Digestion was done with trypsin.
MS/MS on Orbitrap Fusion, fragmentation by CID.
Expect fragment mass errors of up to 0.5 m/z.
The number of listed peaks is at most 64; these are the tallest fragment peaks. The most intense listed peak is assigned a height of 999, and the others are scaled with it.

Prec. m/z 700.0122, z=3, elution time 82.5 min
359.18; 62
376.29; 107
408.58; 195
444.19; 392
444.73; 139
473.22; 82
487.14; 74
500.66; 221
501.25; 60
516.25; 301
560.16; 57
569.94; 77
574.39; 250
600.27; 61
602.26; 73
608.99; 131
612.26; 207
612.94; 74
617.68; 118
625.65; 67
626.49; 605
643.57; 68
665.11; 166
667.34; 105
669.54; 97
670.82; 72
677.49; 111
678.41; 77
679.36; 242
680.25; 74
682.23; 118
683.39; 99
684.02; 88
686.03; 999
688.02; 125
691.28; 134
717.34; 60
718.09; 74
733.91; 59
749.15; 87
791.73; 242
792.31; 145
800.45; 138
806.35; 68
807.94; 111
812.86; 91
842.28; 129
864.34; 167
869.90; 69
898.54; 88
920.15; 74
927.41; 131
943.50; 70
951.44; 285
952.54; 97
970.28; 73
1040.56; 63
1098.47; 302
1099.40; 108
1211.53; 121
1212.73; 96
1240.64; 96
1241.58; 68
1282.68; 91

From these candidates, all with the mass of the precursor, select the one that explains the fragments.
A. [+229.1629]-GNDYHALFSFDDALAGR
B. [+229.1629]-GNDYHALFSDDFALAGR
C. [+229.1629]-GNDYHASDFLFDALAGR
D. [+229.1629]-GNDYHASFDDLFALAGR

A.

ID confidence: very high
Ions assigned: 359.18 -> y7 2+; 408.58 -> b5 2+; 444.19 -> b6 2+; 487.14 -> y5; 500.66 -> b7 2+; 516.25 -> b3; 574.39 -> b8 2+; 602.26 -> y6; 608.99 -> b9-H2O 2+; 617.68 -> b9 2+; 679.36 -> b4; 680.25 -> b4 isotope; 691.28 -> b10 2+; 717.34 -> y7; 749.15 -> b11 2+; 791.73 -> y14 2+; 806.35 -> b12 2+; 842.28 -> b13 2+; 864.34 -> y8; 898.54 -> b14 2+; 951.44 -> y9; 952.54 -> y9 isotope; 1098.47 -> y10; 1099.40 -> y10 isotope; 1211.53 -> y11; 1212.73 -> y11 isotope; 1282.68 -> y12